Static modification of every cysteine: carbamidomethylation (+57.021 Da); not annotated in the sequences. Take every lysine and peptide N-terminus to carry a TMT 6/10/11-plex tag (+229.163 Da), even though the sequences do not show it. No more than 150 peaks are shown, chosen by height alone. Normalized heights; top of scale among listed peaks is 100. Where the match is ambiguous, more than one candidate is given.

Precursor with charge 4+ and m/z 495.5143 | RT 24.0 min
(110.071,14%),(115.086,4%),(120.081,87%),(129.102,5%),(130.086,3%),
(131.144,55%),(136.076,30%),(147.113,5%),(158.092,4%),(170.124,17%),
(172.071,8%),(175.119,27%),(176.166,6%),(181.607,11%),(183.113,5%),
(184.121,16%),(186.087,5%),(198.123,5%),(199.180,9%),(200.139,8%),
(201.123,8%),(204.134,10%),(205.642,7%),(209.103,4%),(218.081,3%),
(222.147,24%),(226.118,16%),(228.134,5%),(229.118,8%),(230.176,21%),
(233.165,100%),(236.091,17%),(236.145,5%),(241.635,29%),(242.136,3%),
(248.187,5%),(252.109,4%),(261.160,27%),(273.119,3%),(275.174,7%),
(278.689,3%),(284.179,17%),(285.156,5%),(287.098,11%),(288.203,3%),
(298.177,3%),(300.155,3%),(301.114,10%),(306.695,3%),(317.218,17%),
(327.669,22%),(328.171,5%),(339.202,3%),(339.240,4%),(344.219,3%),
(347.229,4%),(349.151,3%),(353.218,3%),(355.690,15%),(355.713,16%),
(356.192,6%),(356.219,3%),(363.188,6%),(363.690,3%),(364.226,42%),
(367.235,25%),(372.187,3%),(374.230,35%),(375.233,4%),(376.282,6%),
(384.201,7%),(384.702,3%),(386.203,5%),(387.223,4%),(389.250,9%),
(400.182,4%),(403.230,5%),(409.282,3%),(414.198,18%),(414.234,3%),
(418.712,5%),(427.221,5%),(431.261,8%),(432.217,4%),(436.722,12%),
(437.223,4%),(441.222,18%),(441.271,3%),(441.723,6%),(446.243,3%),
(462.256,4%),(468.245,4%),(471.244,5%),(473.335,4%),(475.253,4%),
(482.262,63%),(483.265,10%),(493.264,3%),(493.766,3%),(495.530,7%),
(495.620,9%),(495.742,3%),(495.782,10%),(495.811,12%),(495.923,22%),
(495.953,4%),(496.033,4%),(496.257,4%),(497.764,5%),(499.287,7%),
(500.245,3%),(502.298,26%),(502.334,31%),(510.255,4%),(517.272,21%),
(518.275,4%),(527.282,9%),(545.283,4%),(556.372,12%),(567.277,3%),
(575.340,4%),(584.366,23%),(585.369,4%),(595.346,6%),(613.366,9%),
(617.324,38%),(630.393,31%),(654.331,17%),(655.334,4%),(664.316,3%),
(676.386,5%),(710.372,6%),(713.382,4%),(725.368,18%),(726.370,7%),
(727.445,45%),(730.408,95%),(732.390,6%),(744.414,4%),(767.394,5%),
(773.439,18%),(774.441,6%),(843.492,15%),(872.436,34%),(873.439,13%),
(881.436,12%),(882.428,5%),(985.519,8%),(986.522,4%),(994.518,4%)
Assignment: HDLDGNLIFAHNLDR, firm, 99%
Elemental formula: C84[13C]4H136N25[15N]O26
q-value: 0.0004
Organism: Escherichia coli
Observed mass: 1978.028 Da
Peptide ends: one end was not made by the enzyme
Residues the ladder does not order: L13-D14
Labelled peaks: 175.119 -> y1, 403.230 -> y3, 517.272 -> y4, 654.331 -> y5, 327.669 -> y5++, 725.368 -> y6, 363.188 -> y6++, 872.436 -> y7, 436.722 -> y7++, 985.519 -> y8, 493.264 -> y8++, 367.235 -> b1, 184.121 -> b1++, 482.262 -> b2, 241.635 -> b2++, 595.346 -> b3, 298.177 -> b3++, 710.372 -> b4, 355.690 -> b4++, 767.394 -> b5, 384.201 -> b5++, 881.436 -> b6, 441.222 -> b6++, 994.518 -> b7, 497.764 -> b7++, 158.092 -> y1-NH3, 273.119 -> y2-NH3, 386.203 -> y3-NH3, 500.245 -> y4-NH3, 432.217 -> b6-H2O++, 339.240 -> a1, 285.156 -> internal GNL, 287.098 -> internal DGN, 400.182 -> internal LDGN, 110.071 -> imm(H), 120.081 -> imm(F), 131.144 -> reporter ion, 242.136 -> b2++ isotope, 328.171 -> y5++ isotope, 356.192 -> b4++ isotope, 363.690 -> y6++ isotope, 384.702 -> b5++ isotope, 437.223 -> y7++ isotope, 441.723 -> b6++ isotope, 483.265 -> b2 isotope, 493.766 -> y8++ isotope, 518.275 -> y4 isotope, 655.334 -> y5 isotope, 726.370 -> y6 isotope, 873.439 -> y7 isotope, 986.522 -> y8 isotope

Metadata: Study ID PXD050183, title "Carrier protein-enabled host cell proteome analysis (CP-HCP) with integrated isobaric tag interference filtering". The sample under study is from Escherichia coli. Recorded for this sample: strain: DH5-alpha; material: cell lysate digest; medium: LB broth. Digestion: trypsin. The peptide ions were fragmented by HCD; the mass spectrometer was Orbitrap Fusion.